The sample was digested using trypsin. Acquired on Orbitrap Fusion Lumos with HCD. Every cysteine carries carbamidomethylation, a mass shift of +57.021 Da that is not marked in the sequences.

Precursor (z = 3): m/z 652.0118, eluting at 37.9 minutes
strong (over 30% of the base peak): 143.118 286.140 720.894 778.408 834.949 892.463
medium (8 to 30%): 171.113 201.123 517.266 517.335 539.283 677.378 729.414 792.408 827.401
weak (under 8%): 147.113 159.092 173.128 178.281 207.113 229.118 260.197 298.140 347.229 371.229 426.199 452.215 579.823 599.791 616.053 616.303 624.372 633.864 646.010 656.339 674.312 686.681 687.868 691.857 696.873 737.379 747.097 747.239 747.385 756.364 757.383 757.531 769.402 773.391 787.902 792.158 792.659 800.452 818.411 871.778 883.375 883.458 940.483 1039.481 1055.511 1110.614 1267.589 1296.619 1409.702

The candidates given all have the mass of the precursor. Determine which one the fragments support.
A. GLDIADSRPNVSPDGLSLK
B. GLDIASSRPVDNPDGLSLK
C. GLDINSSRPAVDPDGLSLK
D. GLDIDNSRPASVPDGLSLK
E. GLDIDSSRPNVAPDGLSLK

E fits best. Matched fragment ions of the b and y series: 10 for A, 10 for B, 11 for C, 11 for D and 16 for E.

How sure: firm, 99%
Peak identities: a2 at 143.118 | y1 at 147.113 | b2 at 171.113 | int LS-CO at 173.128 | int LS at 201.123 | int LD at 229.118 | y2 at 260.197 | b3 at 286.140 | y3 at 347.229 | int GLSL at 371.229 | y5 at 517.335 | y12^2+ at 633.864 | prec-H2O^3+ at 646.010 | y13^2+ at 677.378 | y14^2+ at 720.894 | y7 at 729.414 | y15-H2O^2+ at 769.402 | y15^2+ at 778.408 | y8 at 800.452 | y16^2+ at 834.949 | y17-H2O^2+ at 883.458 | y17^2+ at 892.463 | y18-NH3^2+ at 940.483 | b10 at 1055.511 | y11 at 1110.614